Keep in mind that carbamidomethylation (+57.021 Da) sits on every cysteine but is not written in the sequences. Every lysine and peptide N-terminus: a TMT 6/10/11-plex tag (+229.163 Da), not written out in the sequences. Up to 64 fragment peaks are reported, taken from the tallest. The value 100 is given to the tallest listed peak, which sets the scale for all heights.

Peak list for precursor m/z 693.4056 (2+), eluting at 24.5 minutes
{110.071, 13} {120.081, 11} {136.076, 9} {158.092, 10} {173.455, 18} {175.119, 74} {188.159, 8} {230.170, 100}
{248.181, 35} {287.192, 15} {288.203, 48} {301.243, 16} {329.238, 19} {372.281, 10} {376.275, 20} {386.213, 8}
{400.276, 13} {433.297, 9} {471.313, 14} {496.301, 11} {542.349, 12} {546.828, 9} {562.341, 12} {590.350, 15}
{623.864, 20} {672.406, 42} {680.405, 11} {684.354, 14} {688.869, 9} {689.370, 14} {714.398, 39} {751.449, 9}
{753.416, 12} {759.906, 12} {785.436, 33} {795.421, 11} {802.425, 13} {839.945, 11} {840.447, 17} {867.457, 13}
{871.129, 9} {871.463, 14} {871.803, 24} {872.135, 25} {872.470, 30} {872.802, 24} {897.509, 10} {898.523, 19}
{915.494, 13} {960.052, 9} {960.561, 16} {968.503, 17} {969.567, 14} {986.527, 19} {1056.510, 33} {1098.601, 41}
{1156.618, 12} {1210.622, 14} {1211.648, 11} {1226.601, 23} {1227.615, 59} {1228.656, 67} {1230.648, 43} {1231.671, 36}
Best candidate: GLAAGDAIAEIR
How sure: 0.90
Mass error: +6.4 ppm; Explained intensity: 36%; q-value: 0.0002; From protein: Dual specificity protein phosphatase 23 (DUSP23, Q9BVJ7); Location: 115-126; Order not fixed by the main ion series: G5-D6, A9-E10
Marked peaks: 158.09 [y1-NH3]; 175.12 [y1]; 230.17 [tag ion]; 287.19 [b1]; 288.20 [y2]; 372.28 [a2]; 400.28 [b2]; 471.31 [b3]; 542.35 [b4]; 672.41 [y6]; 714.40 [b6]; 785.44 [b7]; 898.52 [b8]; 915.49 [y9]; 986.53 [y10]; 1098.60 [b10]
Further peaks fit a co-eluting peptide: VFNYNTLER [z=2] - 590.35 [b3]; 753.42 [b4]; 867.46 [b5]; 968.50 [b6]; 1056.51 [y8]

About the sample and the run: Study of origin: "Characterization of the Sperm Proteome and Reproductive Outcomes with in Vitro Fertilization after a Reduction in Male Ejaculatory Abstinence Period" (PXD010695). The sample under study is from Homo sapiens. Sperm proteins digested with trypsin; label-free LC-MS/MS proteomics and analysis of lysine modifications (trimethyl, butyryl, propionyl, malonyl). Experimental condition: material: sperm from semen; clinical group: normal. The proteins were cleaved with trypsin. Run on Orbitrap Fusion, fragmented with HCD.